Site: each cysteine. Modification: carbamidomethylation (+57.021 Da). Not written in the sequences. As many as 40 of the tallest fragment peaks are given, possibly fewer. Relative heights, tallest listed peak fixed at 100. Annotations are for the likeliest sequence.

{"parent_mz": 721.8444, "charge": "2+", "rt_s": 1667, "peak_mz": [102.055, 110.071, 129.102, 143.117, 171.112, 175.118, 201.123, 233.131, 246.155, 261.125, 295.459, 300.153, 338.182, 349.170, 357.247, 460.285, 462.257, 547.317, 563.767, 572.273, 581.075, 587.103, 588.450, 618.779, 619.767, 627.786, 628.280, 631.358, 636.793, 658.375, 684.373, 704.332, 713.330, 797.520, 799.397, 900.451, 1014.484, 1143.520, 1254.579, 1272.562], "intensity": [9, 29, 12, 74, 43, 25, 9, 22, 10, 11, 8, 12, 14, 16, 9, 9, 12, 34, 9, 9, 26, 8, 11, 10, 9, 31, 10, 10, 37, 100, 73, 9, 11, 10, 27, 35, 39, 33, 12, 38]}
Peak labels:
ion	m/z
y1 +R	175.118
y2 +A	246.155
y4 +LT	460.285
y5 +S	547.317
y6 +H	684.373
y7 +D	799.397
y8 +T	900.451
y9 +N	1014.484
y10 +E	1143.520
y10++	572.273
y11 +E	1272.562
y11++	636.793
b2 +AV	171.112
b3 +E	300.153
y10-NH3++	563.767
y11-H2O	1254.579
y11-H2O++	627.786
y11-NH3++	628.280
a2	143.117
prec-NH3++	713.330
int(SL)	201.123
int(HSL)	338.182
immonium E	102.055
immonium H	110.071
Hits:
1) AVEENTDHSLTAR	near certain, 99%
Modifications: none
Chemical formula: C58H95N19O24
Backbone bonds with an ion: 10 of 12
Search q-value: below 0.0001
Protein match: TTC7 (MEDL_64937, A0A8S3VAK3)
Location: 409-421
Measured neutral mass: 1441.674 Da
Stretches of unproven order: A1-V2, L10-T11

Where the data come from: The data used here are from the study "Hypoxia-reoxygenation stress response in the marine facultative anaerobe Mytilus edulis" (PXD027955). The origin of the sample is Mytilus edulis. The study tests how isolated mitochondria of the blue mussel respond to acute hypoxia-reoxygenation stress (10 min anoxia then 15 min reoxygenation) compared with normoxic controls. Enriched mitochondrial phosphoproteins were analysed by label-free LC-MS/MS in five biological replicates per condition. Conditions of this sample: material: digestive gland mitochondria; extract: phosphoprotein enrichment; treatment: normoxic control. The proteins were cleaved with trypsin. What were the spectra measured on? Q Exactive.